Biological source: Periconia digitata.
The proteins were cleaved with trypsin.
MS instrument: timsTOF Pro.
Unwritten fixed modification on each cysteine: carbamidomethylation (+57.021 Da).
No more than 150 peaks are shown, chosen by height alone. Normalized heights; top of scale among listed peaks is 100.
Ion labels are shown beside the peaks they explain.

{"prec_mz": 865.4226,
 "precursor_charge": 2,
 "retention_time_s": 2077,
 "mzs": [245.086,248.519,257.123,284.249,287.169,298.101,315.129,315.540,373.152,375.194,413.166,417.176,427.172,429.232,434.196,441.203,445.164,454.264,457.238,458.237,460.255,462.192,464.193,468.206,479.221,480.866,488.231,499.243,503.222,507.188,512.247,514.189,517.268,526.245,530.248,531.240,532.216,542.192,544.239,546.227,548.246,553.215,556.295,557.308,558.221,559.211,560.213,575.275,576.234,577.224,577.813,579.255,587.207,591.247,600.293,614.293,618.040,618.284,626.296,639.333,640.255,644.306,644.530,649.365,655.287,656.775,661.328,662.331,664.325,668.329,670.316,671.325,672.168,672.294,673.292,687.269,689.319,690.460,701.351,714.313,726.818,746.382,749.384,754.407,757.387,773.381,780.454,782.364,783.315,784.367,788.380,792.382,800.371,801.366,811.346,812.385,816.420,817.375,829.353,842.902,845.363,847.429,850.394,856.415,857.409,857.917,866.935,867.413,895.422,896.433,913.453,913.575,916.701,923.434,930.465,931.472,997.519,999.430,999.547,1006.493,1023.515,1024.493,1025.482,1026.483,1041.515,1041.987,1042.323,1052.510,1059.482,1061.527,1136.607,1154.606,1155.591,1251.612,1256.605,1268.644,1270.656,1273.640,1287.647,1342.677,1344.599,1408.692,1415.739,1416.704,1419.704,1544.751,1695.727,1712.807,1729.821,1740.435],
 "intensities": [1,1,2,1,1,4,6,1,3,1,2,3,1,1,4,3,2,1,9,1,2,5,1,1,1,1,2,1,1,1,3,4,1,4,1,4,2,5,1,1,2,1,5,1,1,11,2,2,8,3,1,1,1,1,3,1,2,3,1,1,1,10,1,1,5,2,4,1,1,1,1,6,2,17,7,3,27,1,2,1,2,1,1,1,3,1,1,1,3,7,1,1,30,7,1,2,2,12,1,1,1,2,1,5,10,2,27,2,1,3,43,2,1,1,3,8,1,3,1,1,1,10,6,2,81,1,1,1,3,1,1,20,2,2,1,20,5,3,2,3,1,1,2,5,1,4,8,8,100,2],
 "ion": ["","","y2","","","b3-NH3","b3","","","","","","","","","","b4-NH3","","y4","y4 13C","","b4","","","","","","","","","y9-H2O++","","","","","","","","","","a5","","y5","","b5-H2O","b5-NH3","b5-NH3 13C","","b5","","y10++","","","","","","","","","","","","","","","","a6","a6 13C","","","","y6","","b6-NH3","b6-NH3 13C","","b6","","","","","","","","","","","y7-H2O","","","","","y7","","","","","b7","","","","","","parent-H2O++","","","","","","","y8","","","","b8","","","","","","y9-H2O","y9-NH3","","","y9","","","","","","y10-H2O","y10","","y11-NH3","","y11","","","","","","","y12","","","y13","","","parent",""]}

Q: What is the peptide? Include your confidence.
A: ANEFNIQLEDVSITH
How sure: 99%

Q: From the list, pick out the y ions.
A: y2, y4, y5, y6, y7, y8, y9, y10, y11, y12 and y13.